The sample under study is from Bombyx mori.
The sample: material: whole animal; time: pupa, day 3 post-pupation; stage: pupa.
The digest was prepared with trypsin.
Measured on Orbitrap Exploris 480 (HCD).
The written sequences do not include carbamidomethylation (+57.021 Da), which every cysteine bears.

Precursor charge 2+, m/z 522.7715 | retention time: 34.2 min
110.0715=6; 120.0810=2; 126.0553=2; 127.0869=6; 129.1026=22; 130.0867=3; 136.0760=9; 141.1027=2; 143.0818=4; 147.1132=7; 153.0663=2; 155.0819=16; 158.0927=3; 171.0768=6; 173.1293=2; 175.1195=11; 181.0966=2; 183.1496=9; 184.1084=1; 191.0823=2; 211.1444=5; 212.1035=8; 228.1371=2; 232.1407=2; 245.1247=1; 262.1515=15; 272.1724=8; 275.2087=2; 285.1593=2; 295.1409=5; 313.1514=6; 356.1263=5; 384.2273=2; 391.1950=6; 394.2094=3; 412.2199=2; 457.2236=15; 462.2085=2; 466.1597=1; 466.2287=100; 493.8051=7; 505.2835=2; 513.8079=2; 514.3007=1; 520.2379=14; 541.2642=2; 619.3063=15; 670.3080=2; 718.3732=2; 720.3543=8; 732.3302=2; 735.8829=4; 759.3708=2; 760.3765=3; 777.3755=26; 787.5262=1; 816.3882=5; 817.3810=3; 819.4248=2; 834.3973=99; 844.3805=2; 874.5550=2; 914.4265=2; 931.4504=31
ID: IPGGTVEESR [firm]
PTMs: none
Precursor error: +3.5 ppm
Intensity explained: 75%
Bond coverage: 9 of 9
Source protein: T-complex protein 1 subunit gamma (101744569, A0A8R1WM51)
Organism: Bombyx mori
Measured neutral mass: 1043.528 Da
Residues whose order the peaks leave open: none
Labelled peaks:
110.0715=6 "n/a"; 120.0810=2 "n/a"; 126.0553=2 "n/a"; 127.0869=6 "internal-PG-CO"; 129.1026=22 "n/a"; 130.0867=3 "n/a"; 136.0760=9 "n/a"; 141.1027=2 "n/a"; 143.0818=4 "n/a"; 147.1132=7 "n/a"; 153.0663=2 "n/a"; 155.0819=16 "internal-PG"; 158.0927=3 "y1-NH3"; 171.0768=6 "n/a"; 173.1293=2 "n/a"; 175.1195=11 "y1"; 181.0966=2 "n/a"; 183.1496=9 "a2"; 184.1084=1 "n/a"; 191.0823=2 "n/a"; 211.1444=5 "b2"; 212.1035=8 "internal-PGG"; 228.1371=2 "n/a"; 232.1407=2 "n/a"; 245.1247=1 "y2-NH3"; 262.1515=15 "y2"; 272.1724=8 "n/a"; 275.2087=2 "n/a"; 285.1593=2 "n/a"; 295.1409=5 "n/a"; 313.1514=6 "internal-PGGT"; 356.1263=5 "n/a"; 384.2273=2 "n/a"; 391.1950=6 "y3"; 394.2094=3 "n/a"; 412.2199=2 "internal-PGGTV"; 457.2236=15 "y9-H2O++"; 462.2085=2 "n/a"; 466.1597=1 "n/a"; 466.2287=100 "y9++"; 493.8051=7 "n/a"; 505.2835=2 "n/a"; 513.8079=2 "n/a"; 514.3007=1 "n/a"; 520.2379=14 "y4"; 541.2642=2 "internal-PGGTVE"; 619.3063=15 "y5"; 670.3080=2 "n/a"; 718.3732=2 "n/a"; 720.3543=8 "y6"; 732.3302=2 "n/a"; 735.8829=4 "n/a"; 759.3708=2 "y7-H2O"; 760.3765=3 "n/a"; 777.3755=26 "y7"; 787.5262=1 "n/a"; 816.3882=5 "y8-H2O"; 817.3810=3 "n/a"; 819.4248=2 "n/a"; 834.3973=99 "y8"; 844.3805=2 "n/a"; 874.5550=2 "n/a"; 914.4265=2 "y9-NH3"; 931.4504=31 "y9"